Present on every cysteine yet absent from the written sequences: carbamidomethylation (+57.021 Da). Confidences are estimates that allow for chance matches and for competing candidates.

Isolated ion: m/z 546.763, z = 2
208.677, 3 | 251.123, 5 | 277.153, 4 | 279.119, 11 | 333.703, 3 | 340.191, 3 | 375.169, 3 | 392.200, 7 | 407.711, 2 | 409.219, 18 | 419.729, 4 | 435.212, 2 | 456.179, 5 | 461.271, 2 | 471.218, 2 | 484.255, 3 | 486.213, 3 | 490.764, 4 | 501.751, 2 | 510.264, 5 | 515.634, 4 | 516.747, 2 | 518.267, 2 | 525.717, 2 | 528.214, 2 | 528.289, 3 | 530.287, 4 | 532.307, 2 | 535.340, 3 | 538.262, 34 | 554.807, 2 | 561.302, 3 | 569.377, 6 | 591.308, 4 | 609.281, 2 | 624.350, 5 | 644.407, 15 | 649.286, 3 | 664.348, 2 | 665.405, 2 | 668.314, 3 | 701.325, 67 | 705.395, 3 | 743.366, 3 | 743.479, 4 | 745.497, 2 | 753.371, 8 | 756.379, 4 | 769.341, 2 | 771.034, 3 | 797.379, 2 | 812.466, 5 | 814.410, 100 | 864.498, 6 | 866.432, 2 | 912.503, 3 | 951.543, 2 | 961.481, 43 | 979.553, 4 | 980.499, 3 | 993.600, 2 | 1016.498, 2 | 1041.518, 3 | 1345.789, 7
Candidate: MFLYEYAR - near certain, 99%
Molecular formula: C52H73N11O13S | Calculated monoisotopic mass: 1091.5110 Da | Matched intensity: 63% | From protein: Albumin (ALB, P02768) | Location: 353-360 | Neutral mass: 1091.511 Da | Termini: one end was not made by the enzyme | Order taken from the database: Y6-R8
Peak identities: 251.123: a2+, 277.153: int LY, 279.119: b2+, 392.200: b3+, 407.711: y6++, 409.219: y3+, 456.179: int YEY, 538.262: y4+, 701.325: y5+, 797.379: y6-NH3+, 814.410: y6+, 961.481: y7+

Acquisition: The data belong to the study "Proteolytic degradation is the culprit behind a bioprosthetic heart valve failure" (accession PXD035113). Material from Homo sapiens was analysed. The peptides come from proteins digested with trypsin. The mass spectrometer used for acquisition was maXis.